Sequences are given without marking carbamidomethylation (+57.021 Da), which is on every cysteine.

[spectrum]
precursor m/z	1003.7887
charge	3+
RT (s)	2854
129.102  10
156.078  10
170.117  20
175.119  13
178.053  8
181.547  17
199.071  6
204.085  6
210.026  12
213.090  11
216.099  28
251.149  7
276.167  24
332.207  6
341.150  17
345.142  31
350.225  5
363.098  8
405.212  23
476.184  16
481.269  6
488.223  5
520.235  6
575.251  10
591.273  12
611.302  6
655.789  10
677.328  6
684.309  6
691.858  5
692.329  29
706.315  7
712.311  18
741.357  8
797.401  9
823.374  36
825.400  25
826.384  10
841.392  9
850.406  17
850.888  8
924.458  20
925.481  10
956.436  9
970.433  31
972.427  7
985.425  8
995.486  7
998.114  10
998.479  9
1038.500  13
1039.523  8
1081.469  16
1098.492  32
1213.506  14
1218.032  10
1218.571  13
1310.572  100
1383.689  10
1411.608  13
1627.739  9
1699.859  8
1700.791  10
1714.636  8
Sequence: SQEMVHLVNKESSETPDQFMTADETR
How sure: almost certain, 99%
Calculated mass: 3008.3492 Da; Explained intensity: 67%; Cleavages seen: 20 of 25; Source protein: CD44 antigen (CD44, P16070); Location: 706-731; Species: Homo sapiens; Neutral mass: 3008.344 Da; Stretches of unproven order: S1-Q2, K10-E14
Matched peaks: 175.12 y1+, 199.07 b2-NH3+, 213.09 PD internal, 216.10 b2+, 251.15 HL internal, 276.17 y2+, 345.14 b3+, 405.21 y3+, 476.18 b4+, 520.24 y4+, 575.25 b5+, 591.27 y5+, 655.79 y11++, 692.33 y6+, 706.32 y12++, 712.31 b6+, 797.40 a7+, 823.37 y7+, 825.40 b7+, 841.39 b15-H2O++, 850.41 b15++, 924.46 b8+, 956.44 b17++, 970.43 y8+, 998.11 prec-NH3+++, 1038.50 b9+, 1081.47 y9-NH3+, 1098.49 y9+, 1213.51 y10+, 1310.57 y11+, 1411.61 y12+

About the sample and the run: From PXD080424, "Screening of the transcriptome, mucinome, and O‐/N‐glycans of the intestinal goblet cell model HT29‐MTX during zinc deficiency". Sampled organism(s): Homo sapiens. The proteins were cleaved with trypsin. Which instrument and fragmentation? Orbitrap Eclipse and HCD.